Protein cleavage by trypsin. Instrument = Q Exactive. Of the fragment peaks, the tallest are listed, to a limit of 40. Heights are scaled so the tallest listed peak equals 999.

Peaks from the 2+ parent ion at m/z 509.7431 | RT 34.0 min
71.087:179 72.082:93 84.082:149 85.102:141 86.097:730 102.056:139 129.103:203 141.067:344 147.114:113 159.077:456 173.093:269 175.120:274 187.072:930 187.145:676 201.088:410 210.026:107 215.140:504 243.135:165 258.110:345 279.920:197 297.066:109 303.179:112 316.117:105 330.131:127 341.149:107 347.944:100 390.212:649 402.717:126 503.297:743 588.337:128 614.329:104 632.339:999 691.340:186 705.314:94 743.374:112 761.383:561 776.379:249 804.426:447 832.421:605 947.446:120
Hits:
1. ADAEELSQR [very high]
Modifications: none; Calculated monoisotopic mass: 1017.4727 Da; Mass error: -1.0 ppm; Matched intensity: 69%
Assigned peaks:
71.087 179 none
72.082 93 none
84.082 149 none
85.102 141 none
86.097 730 immonium L/I
102.056 139 immonium E
129.103 203 none
141.067 344 none
147.114 113 none
159.077 456 a2
173.093 269 internal AE-28
175.120 274 y1
187.072 930 b2
187.145 676 none
201.088 410 internal AE
210.026 107 none
215.140 504 internal EL-28
243.135 165 internal EL
258.110 345 b3
279.920 197 none
297.066 109 none
303.179 112 y2
316.117 105 internal DAE
330.131 127 internal AEE
341.149 107 none
347.944 100 none
390.212 649 y3
402.717 126 none
503.297 743 y4
588.337 128 none
614.329 104 y5-18
632.339 999 y5
691.340 186 none
705.314 94 none
743.374 112 y6-18
761.383 561 y6
776.379 249 none
804.426 447 none
832.421 605 y7
947.446 120 y8